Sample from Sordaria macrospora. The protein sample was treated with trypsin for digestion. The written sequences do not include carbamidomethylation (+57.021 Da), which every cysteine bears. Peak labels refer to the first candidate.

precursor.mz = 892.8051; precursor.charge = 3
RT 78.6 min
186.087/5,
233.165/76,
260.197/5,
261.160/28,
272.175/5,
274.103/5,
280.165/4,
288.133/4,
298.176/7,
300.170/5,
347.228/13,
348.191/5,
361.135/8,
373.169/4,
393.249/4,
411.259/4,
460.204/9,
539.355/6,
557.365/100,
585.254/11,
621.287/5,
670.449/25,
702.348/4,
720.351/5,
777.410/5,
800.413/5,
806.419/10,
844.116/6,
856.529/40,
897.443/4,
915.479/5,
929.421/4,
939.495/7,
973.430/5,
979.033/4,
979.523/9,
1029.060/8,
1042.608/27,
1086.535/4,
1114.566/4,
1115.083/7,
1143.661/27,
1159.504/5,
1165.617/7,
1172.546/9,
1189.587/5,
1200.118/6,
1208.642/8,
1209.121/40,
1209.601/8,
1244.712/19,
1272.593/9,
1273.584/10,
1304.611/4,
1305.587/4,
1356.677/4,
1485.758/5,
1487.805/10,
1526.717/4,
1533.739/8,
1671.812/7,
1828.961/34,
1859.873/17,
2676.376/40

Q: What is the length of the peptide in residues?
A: Its length is 23 residues.

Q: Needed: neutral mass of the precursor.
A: By the relation M = (m/z − 1.00728) × 3, M is 2675.393 Da.

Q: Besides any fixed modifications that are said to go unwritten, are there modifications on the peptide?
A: Negative.

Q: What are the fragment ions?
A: 260.197 [y(2)], 347.228 [y(3)], 557.365 [y(5)], 670.449 [y(6)], 856.529 [y(7)], 1042.608 [y(8)], 1143.661 [y(9)], 1244.712 [y(10)], 1487.805 [y(12)], 1828.961 [y(15)], 979.033 [y(16) 2+], 1114.566 [y(19) 2+], 1208.642 [y(21) 2+], 261.160 [b(2)], 348.191 [b(3)], 621.287 [b(6)], 720.351 [b(7)], 1189.587 [b(11)], 1304.611 [b(12)], 1533.739 [b(14)], 1209.121 [b(21) 2+], 539.355 [y(5)-H2O], 702.348 [b(7)-H2O], 1172.546 [b(11)-NH3], 1200.118 [b(21)-H2O 2+], 233.165 [a(2)], 2676.376 [prec], 272.175 [int. WI-CO], 274.103 [int. TGD], 280.165 [int. PLS-H2O], 288.133 [int. TW], 298.176 [int. PLS], 300.170 [int. WI], 361.135 [int. STGD], 373.169 [int. WW], 411.259 [int. IPLS], 460.204 [int. DDKT], 585.254 [int. PEDDK]

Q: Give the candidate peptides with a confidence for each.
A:
* FLSTGDVKPEDDKTTWWIPLSLK (confident, 99%)

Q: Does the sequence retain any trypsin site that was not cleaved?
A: The peptide has 1, after K13.

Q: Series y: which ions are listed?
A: y2, y3, y5, y6, y7, y8, y9, y10, y12, y15, y16, y19 and y21.

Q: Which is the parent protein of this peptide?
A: Leukotriene A-4 hydrolase homolog (SMACR_09169, A0A8S9A0X3), residues 627 to 649.

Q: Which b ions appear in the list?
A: b2, b3, b6, b7, b11, b12, b14 and b21.